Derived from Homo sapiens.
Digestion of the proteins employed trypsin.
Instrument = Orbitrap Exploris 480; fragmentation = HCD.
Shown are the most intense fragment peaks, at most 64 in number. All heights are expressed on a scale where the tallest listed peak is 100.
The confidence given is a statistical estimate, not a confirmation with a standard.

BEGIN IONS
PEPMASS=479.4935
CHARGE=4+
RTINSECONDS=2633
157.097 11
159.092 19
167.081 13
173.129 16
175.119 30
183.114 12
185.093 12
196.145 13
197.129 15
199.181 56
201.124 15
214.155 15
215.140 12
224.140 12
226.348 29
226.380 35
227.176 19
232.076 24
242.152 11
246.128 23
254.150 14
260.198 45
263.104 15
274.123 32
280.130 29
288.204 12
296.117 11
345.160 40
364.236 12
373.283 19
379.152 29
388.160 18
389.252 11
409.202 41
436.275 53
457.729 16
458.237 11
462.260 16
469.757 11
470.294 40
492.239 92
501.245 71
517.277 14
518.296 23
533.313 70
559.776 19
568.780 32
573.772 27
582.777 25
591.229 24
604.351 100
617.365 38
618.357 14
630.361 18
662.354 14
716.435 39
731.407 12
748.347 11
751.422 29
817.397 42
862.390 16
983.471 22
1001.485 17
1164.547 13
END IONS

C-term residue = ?
Lysine, i.e. K.

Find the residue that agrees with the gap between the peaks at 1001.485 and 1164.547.
The residue mass of tyrosine (Y) is 163.063, which matches the gap of 163.062.

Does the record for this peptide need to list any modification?
Yes, it carries carbamidomethylation on C13.

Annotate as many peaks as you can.
| m/z | ion |
|---|---|
| 260.198 | y2 |
| 373.283 | y3 |
| 533.313 | y4 |
| 604.351 | y5 |
| 751.422 | y6 |
| 227.176 | b2 |
| 364.236 | b3 |
| 817.397 | b7 |
| 409.202 | b7(2+) |
| 457.729 | b8(2+) |
| 1001.485 | b9 |
| 501.245 | b9(2+) |
| 1164.547 | b10 |
| 582.777 | b10(2+) |
| 983.471 | b9-H2O |
| 492.239 | b9-H2O(2+) |
| 573.772 | b10-H2O(2+) |
| 199.181 | a2 |
| 157.097 | int PS-CO |
| 167.081 | int PS-H2O |
| 185.093 | int PS |
| 232.076 | int AC(+57.02) |
| 246.128 | int C(+57.02)L-CO |
| 274.123 | int C(+57.02)L |
| 345.160 | int AC(+57.02)L |

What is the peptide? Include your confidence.
LIHNSHDPSYFAC(+57.02)LIK
How sure: confident, 99%

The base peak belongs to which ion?
m/z 604.351 is assigned as y5, that is, the last 5 residues (ACLIK), charge 1+.